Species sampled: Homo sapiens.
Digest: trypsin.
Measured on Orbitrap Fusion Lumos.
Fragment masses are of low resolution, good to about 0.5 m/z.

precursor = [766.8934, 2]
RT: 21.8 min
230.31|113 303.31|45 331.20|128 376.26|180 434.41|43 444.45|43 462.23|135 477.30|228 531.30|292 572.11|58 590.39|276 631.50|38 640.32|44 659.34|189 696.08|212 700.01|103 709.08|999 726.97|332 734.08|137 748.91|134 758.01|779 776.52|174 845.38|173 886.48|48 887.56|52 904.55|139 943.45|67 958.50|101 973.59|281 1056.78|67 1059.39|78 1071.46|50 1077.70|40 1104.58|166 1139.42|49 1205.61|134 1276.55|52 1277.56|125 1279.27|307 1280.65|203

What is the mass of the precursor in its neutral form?
1531.772 Da, obtained as 2 × (m/z − 1.00728).

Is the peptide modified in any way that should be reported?
Yes, a TMT 6/10/11-plex tag on the N-terminus, phosphorylation on S3 and a TMT 6/10/11-plex tag on K9.

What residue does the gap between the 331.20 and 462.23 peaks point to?
The gap comes to 131.03. The residue that fits is methionine (M), residue mass 131.04.

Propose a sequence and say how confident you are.
(+229.16)-TMS(+79.97)QGEITK(+229.16)
Certainty: 0.99

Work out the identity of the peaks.
303.31 [a1+], 331.20 [b1+], 376.26 [y1+], 434.41 [a2+], 462.23 [b2+], 477.30 [y2+], 531.30 [b3-H3PO4+], 590.39 [y3+], 659.34 [b4-H3PO4+], 758.01 [precursor-H2O++], 776.52 [y5+], 845.38 [b6-H3PO4+], 886.48 [y6-H2O+], 887.56 [y6-NH3+], 904.55 [y6+], 943.45 [b6+], 958.50 [b7-H3PO4+], 973.59 [y7-H3PO4+], 1059.39 [b8-H3PO4+], 1071.46 [y7+], 1104.58 [y8-H3PO4+], 1139.42 [b8-H2O+]

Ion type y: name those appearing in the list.
y1, y2, y3, y5, y6 and y7.

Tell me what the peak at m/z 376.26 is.
At m/z 376.26 the ion is y1+, which denotes the last residue (K), charge 1+.

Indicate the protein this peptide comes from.
Unconventional myosin-IXa (MYO9A, B2RTY4), residues 1731 to 1739.

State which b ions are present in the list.
b1, b2 and b6.